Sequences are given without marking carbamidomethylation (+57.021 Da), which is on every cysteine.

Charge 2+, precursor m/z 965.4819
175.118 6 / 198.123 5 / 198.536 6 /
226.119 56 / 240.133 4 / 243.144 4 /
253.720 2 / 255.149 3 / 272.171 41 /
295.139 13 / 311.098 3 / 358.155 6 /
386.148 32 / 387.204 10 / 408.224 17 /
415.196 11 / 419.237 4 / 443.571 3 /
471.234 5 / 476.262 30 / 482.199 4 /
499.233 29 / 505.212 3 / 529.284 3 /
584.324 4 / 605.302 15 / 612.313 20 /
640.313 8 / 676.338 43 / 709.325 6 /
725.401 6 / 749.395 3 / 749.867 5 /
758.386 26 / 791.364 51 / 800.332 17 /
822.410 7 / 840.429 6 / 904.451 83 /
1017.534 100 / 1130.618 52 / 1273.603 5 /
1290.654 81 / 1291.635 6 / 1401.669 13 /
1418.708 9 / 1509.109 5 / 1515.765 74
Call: [-17.0265]-QGVFPQCIILDAEGFPR, secure, 99%
Elemental formula: C88H132N22O25S
Mass error: +2.0 ppm
Share of listed intensity explained: 89%
Cleavages seen: 13 of 16
Protein match: Uncharacterized protein (SMACR_02079, A0A8S8ZK81)
Position in protein: 344-360
Protein's organism: Sordaria macrospora
Order taken from the database: Q1-F4
Assigned peaks:
- 175.12: y1
- 272.17: y2
- 419.24: y3
- 476.26: y4
- 605.30: y5
- 676.34: y6
- 791.36: y7
- 904.45: y8
- 1017.53: y9
- 1130.62: y10
- 1290.65: y11
- 1418.71: y12
- 1515.77: y13
- 758.39: y13++
- 415.20: b4
- 640.31: b6
- 800.33: b7
- 255.15: y2-NH3
- 1273.60: y11-NH3
- 1401.67: y12-NH3
- 749.87: y13-NH3++
- 240.13: a3
- 387.20: a4
- 612.31: a6
- 198.12: int. PQ-CO
- 226.12: int. PQ
- 386.15: int. PQC
- 499.23: int. PQCI
- 725.40: int. PQCIIL

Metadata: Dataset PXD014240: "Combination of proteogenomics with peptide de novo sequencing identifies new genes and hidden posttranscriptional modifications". Sample origin: Sordaria macrospora. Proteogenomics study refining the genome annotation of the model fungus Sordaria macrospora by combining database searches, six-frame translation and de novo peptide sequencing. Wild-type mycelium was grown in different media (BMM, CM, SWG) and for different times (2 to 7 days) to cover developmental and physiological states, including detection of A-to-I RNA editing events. Sample conditions: strain: R19027 (wild type); genotype: wild type; genome: PRJNA391581; material: mycelium; time: 7 days; medium: BMM liquid medium; method: trypsin digestion, pH 8. Proteolysis was carried out with trypsin.